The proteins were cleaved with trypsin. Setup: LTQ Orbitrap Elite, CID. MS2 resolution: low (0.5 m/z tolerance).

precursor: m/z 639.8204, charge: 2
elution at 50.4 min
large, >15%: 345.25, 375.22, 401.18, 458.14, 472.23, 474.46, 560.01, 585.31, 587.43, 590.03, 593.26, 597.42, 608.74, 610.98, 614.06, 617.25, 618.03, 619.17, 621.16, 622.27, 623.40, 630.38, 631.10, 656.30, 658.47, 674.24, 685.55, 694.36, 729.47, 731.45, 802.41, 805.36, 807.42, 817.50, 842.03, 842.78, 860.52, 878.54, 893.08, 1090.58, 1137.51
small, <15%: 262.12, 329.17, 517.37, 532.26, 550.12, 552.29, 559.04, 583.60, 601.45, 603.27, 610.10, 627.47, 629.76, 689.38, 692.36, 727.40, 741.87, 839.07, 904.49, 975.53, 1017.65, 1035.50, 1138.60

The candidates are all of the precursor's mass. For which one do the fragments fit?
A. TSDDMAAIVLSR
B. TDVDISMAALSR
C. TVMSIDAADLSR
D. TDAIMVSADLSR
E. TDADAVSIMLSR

The answer is TSDDMAAIVLSR, option A. b and y ions that find a matching peak: 15 for A, 7 for B, 7 for C, 8 for D and 8 for E.

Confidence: very likely
Labelled peaks: 262.12 -> y2; 375.22 -> y3; 474.46 -> y4; 587.43 -> y5; 658.47 -> y6; 729.47 -> y7; 860.52 -> y8; 975.53 -> y9; 1090.58 -> y10; 550.12 -> b5; 621.16 -> b6; 692.36 -> b7; 805.36 -> b8; 904.49 -> b9; 1017.65 -> b10; 401.18 -> b4-H2O; 532.26 -> b5-H2O; 603.27 -> b6-H2O; 674.24 -> b7-H2O; 593.26 -> a6; 631.10 -> precursor-H2O²⁺